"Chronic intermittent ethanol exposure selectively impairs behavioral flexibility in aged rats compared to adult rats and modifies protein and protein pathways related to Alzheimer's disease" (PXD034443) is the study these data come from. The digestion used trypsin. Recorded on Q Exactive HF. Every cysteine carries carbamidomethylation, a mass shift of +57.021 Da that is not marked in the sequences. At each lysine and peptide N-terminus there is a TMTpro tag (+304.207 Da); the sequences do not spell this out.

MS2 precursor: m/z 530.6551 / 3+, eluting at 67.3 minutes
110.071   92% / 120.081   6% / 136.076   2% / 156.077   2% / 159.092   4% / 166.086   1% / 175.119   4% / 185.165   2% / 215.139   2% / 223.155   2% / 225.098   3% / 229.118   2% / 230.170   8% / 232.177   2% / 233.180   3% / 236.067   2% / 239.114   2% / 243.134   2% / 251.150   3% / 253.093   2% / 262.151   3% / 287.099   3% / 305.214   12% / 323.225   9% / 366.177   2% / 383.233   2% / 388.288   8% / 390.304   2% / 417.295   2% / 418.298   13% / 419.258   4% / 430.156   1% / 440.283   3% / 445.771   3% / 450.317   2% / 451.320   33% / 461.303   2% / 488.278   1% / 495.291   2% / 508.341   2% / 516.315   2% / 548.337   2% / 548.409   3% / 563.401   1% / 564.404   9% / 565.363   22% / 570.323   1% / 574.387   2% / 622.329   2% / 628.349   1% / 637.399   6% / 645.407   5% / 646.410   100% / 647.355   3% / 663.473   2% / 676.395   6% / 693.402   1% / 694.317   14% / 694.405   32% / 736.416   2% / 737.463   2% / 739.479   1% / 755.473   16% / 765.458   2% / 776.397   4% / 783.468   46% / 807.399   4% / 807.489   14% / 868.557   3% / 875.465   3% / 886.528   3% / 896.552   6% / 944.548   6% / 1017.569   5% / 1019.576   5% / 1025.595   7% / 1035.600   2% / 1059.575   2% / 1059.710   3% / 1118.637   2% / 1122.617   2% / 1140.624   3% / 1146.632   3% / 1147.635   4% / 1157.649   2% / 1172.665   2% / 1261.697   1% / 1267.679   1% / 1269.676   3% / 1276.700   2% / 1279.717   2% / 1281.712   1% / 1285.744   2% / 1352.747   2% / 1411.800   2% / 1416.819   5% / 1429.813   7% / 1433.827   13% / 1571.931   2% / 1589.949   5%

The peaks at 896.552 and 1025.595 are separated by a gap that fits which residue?
The gap equals 129.043 and corresponds to glutamate (E), which has a residue mass of 129.043.

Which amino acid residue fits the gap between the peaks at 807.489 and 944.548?
Spacing 137.059 -> histidine (H), residue mass 137.059.

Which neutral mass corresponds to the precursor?
1588.943 Da [(m/z − 1.00728) × 3].

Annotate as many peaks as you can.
[(646.410, "b3"), (110.071, "Imm-H"), (783.468, "b4"), (451.320, "y1"), (694.405, "y3"), (565.363, "y2"), (755.473, "a4"), (807.489, "y4"), (418.298, "b1"), (305.214, "whole tag"), (1025.595, "b6"), (676.395, "y3-H2O"), (896.552, "b5"), (944.548, "y5"), (1589.949, "parent"), (868.557, "a5"), (225.098, "internal-DH-CO"), (251.150, "internal-HL"), (765.458, "b4-H2O"), (366.177, "internal-LDH"), (390.304, "a1"), (223.155, "internal-HL-CO"), (253.093, "internal-DH"), (548.337, "y2-NH3"), (215.139, "internal-LE-CO"), (1059.575, "y6"), (383.233, "b4-H2O²⁺"), (243.134, "internal-LE"), (1172.665, "y7"), (1122.617, "b7-NH3"), (229.118, "internal-LD"), (570.323, "b7²⁺")]

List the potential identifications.
LLDHLENK
Posterior probability: 0.99
Lower-ranked matches: -